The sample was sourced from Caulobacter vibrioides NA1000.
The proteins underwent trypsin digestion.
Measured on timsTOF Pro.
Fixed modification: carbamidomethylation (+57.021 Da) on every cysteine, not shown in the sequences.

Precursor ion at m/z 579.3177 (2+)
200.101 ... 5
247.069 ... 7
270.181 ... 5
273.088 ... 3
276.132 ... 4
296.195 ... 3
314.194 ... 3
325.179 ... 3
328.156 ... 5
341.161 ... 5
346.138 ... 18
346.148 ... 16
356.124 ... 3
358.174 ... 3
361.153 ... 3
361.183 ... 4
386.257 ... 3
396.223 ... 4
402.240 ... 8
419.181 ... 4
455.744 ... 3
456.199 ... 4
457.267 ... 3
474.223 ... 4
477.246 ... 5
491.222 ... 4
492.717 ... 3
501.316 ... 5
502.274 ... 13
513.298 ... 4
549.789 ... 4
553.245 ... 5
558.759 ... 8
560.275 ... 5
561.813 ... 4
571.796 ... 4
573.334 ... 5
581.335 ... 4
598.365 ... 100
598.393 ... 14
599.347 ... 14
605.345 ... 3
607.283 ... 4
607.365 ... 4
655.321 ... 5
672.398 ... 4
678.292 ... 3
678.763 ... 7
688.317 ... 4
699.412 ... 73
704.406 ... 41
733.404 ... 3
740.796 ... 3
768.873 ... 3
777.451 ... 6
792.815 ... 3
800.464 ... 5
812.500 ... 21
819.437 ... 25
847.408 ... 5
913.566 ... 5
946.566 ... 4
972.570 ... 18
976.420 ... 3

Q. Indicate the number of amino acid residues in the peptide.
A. Peptide length = 10 residues.

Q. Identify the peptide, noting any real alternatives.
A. MDVLTPVLNR (very high, 99%)

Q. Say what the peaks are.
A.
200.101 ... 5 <unassigned>
247.069 ... 7 <unassigned>
270.181 ... 5 <unassigned>
273.088 ... 3 <unassigned>
276.132 ... 4 <unassigned>
296.195 ... 3 <unassigned>
314.194 ... 3 <unassigned>
325.179 ... 3 <unassigned>
328.156 ... 5 <unassigned>
341.161 ... 5 <unassigned>
346.138 ... 18 <unassigned>
346.148 ... 16 <b3>
356.124 ... 3 <unassigned>
358.174 ... 3 <unassigned>
361.153 ... 3 <unassigned>
361.183 ... 4 <unassigned>
386.257 ... 3 <unassigned>
396.223 ... 4 <unassigned>
402.240 ... 8 <y3>
419.181 ... 4 <unassigned>
455.744 ... 3 <unassigned>
456.199 ... 4 <unassigned>
457.267 ... 3 <unassigned>
474.223 ... 4 <unassigned>
477.246 ... 5 <unassigned>
491.222 ... 4 <unassigned>
492.717 ... 3 <unassigned>
501.316 ... 5 <y4>
502.274 ... 13 <unassigned>
513.298 ... 4 <unassigned>
549.789 ... 4 <unassigned>
553.245 ... 5 <unassigned>
558.759 ... 8 <unassigned>
560.275 ... 5 <b5>
561.813 ... 4 <unassigned>
571.796 ... 4 <unassigned>
573.334 ... 5 <unassigned>
581.335 ... 4 <y5-NH3>
598.365 ... 100 <y5>
598.393 ... 14 <unassigned>
599.347 ... 14 <unassigned>
605.345 ... 3 <unassigned>
607.283 ... 4 <unassigned>
607.365 ... 4 <unassigned>
655.321 ... 5 <unassigned>
672.398 ... 4 <unassigned>
678.292 ... 3 <unassigned>
678.763 ... 7 <unassigned>
688.317 ... 4 <unassigned>
699.412 ... 73 <y6>
704.406 ... 41 <unassigned>
733.404 ... 3 <unassigned>
740.796 ... 3 <unassigned>
768.873 ... 3 <unassigned>
777.451 ... 6 <unassigned>
792.815 ... 3 <unassigned>
800.464 ... 5 <unassigned>
812.500 ... 21 <y7>
819.437 ... 25 <unassigned>
847.408 ... 5 <unassigned>
913.566 ... 5 <unassigned>
946.566 ... 4 <unassigned>
972.570 ... 18 <unassigned>
976.420 ... 3 <unassigned>

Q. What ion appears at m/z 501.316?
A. Peak m/z 501.316 -> y4: the last 4 residues (VLNR), charge 1+.